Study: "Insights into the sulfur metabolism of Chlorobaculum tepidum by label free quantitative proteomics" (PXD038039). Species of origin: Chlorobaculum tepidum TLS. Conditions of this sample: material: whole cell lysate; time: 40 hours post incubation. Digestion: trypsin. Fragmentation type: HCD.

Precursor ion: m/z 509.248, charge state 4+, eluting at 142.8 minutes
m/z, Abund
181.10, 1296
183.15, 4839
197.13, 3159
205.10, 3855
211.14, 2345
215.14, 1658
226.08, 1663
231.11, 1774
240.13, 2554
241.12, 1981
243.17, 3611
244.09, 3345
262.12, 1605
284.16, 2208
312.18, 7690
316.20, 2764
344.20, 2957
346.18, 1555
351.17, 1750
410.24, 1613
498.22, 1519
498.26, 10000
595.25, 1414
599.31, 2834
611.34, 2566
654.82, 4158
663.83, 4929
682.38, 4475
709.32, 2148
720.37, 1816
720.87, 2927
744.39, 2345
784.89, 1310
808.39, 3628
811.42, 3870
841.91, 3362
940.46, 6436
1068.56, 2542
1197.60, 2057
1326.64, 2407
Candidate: FGFNEIEEKEEALWHR [99%]
Chemical formula: C93H132N24O28; Backbone bonds with an ion: 13 of 15; Protein: Proton transporting ATPase, E1-E2 family (CT1683, Q8KBU9); Organism: Chlorobaculum tepidum; Observed mass: 2032.963 Da
Annotation: 205.10 (b2), 226.08 (internal-NE-H2O), 241.12 (y3-NH3++), 244.09 (internal-NE), 262.12 (internal-FN), 312.18 (y2), 498.26 (y3), 595.25 (b5), 599.31 (y9++), 611.34 (y4), 654.82 (y10-H2O++), 663.83 (y10++), 682.38 (y5), 720.37 (y11++), 720.87 (y11++ 13C), 784.89 (y12++), 811.42 (y6), 841.91 (y13++), 940.46 (y7), 1068.56 (y8), 1197.60 (y9), 1326.64 (y10)